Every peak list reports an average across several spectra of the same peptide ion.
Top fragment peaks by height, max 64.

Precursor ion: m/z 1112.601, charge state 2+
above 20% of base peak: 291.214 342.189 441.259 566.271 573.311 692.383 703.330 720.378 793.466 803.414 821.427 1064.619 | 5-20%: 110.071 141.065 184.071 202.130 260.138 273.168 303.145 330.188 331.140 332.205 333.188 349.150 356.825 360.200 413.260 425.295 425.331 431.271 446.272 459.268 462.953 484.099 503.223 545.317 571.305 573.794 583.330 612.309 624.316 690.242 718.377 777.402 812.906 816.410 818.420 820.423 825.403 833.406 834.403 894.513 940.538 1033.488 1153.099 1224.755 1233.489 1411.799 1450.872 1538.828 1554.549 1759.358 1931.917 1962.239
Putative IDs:
1. [iTRAQ4plex]-GASVNFTPQNGITPLHIASR 99%
Modifications: an iTRAQ 4-plex tag on the N-terminus
Molecular formula: C95[13C]3H158N29[15N]O29
Matched peaks: immonium H at 110.071; b1 at 202.130; b2 at 273.168; a3 at 332.205; y3 at 333.188; b3-H2O at 342.189; b3 at 360.200; a4 at 431.271; b4-H2O at 441.259; y4 at 446.272; b4 at 459.268; a5 at 545.317; b5 at 573.311; y5 at 583.330; a6 at 692.383; b6 at 720.378; y7 at 793.466; b7-H2O at 803.414; b7 at 821.427; y8 at 894.513; y10 at 1064.619

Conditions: The sample was obtained from Plasmodium falciparum. Fragmentation type: HCD.